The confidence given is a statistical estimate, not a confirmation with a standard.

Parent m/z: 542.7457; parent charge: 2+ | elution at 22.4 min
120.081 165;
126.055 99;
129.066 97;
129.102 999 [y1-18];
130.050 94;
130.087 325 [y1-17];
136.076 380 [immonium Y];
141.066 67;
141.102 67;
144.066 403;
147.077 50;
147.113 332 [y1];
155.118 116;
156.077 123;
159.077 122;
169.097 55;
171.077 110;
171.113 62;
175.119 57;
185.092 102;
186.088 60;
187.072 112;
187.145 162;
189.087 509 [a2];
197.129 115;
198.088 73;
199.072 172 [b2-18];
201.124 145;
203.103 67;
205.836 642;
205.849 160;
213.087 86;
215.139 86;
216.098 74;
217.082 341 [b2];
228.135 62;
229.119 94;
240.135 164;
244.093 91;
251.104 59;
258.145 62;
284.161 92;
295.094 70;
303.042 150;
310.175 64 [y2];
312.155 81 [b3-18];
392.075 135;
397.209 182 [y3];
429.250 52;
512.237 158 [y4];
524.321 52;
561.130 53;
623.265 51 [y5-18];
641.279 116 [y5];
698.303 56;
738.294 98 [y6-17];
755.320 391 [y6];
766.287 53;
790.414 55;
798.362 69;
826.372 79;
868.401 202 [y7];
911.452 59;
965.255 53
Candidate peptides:
1) DTLNEDSYK: 0.99
PTMs: none
Calculated monoisotopic mass: 1083.4720 Da
Precursor mass error: +4.4 ppm
Share of listed intensity explained: 46%
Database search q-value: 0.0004
Precursor neutral mass: 1083.477 Da
Specificity: one end was not made by the enzyme
Residues the ladder does not order: D1-T2

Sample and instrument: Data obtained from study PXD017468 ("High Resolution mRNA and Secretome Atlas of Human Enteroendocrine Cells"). The sample originates from Homo sapiens. The sample: material: organoid conditioned medium; treatment: forskolin; dose: 10 µM; time: 24 h secretion after 5 days differentiation; extract: 10 kDa filtrate, endogenous peptides. Cleavage enzyme: trypsin. Precursors were fragmented using HCD; instrument: Q Exactive HF.